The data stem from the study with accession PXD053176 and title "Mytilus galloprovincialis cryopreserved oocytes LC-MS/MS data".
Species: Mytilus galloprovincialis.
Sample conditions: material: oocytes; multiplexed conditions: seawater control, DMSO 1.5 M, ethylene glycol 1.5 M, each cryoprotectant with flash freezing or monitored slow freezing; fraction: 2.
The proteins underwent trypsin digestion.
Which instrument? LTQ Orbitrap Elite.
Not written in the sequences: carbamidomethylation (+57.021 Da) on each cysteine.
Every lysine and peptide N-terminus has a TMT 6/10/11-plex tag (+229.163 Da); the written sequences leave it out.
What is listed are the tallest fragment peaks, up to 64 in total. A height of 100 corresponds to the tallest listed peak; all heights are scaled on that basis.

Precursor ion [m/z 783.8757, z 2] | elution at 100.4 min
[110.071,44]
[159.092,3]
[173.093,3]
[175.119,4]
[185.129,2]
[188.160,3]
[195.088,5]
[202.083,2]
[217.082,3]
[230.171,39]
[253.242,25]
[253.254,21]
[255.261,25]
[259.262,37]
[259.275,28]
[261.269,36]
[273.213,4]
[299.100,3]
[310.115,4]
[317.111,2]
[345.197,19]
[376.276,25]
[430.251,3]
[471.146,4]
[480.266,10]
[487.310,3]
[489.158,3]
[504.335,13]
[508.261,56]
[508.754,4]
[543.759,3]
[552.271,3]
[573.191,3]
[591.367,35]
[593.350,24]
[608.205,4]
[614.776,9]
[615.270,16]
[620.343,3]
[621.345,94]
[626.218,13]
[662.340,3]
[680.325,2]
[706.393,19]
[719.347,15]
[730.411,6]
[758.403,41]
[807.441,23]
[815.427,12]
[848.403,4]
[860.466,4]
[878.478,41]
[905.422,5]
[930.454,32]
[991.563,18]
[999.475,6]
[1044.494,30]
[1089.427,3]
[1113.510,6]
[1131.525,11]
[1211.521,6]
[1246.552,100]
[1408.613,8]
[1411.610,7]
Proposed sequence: AETMADGWETAR, probable
Modifications: only the fixed ones; Molecular formula: C63[13C]4H104N17[15N]O23S; Explained intensity: 8%; Cleavages seen: 5 of 11; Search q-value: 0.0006; Neutral mass: 1565.737 Da; Stretches of unproven order: A1-E2, T3-M4, A5-D6, W8-A11
Assignments: imm(W) = 159.092, y1 = 175.119, whole tag = 230.171, a1 = 273.213, b2 = 430.251, b4 = 662.340, y6 = 719.347, b6 = 848.403, b7 = 905.422
Probable second peptide in the scan: DYIHGDNSDIIATDSQK (3+), giving y1 = 376.276, y2 = 504.335, b2 = 508.261, y3 = 591.367, b3 = 621.345, y4 = 706.393, b4 = 758.403, y5 = 807.441, b5 = 815.427, y6 = 878.478, b6 = 930.454, y7 = 991.563, b7 = 1044.494, b8 = 1131.525, b9 = 1246.552